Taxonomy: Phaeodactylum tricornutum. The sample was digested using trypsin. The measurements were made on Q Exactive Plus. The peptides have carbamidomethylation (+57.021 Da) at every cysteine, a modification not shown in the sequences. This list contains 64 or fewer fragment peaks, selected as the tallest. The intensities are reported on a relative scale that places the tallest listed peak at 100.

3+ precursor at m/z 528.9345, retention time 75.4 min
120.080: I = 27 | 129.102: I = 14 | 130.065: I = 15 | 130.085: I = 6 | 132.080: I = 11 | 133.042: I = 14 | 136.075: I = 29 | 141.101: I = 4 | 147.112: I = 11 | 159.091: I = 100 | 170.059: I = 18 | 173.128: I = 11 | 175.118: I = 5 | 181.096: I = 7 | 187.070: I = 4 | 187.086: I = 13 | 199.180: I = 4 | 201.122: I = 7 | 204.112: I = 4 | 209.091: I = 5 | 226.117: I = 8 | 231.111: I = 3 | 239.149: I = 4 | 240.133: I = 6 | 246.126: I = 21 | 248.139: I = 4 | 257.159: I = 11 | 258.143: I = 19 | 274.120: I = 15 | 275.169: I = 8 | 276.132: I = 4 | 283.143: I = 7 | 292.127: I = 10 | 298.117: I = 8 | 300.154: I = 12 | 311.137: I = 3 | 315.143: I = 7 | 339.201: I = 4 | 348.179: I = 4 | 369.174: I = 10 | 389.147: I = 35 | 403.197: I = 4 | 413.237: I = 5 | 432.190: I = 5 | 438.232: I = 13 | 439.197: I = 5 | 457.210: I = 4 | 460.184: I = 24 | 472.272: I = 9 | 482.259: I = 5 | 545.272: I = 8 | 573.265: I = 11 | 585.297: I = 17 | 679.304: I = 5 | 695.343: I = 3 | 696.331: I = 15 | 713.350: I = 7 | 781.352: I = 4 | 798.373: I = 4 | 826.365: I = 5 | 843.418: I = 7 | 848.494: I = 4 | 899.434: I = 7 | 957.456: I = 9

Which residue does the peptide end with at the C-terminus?
Lysine (K).

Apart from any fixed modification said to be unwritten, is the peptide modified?
No modification to report.

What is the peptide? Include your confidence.
CLDALLWQFYQK, 99%

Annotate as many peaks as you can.
120.080 immonium F
129.102 y1-H2O
130.085 y1-NH3
133.042 a1
136.075 immonium Y
147.112 y1
159.091 immonium W
187.070 internal DA
246.126 a2
248.139 internal QF-CO
257.159 y2-H2O
258.143 y2-NH3
274.120 b2
275.169 y2
276.132 internal QF
283.143 internal FY-CO
292.127 internal YQ
300.154 internal LDA
311.137 internal FY
315.143 internal WQ
389.147 b3
413.237 internal LDAL
432.190 a4
438.232 y3
439.197 internal QFY
460.184 b4
545.272 a5
573.265 b5
585.297 y4
696.331 y5-NH3
713.350 y5
899.434 y6

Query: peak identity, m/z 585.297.
m/z: 585.297 | Ion: y4 | Description: the last 4 residues (FYQK), charge 1+

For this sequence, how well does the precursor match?
By calculation the m/z is 528.9342, which means an error of +0.7 ppm.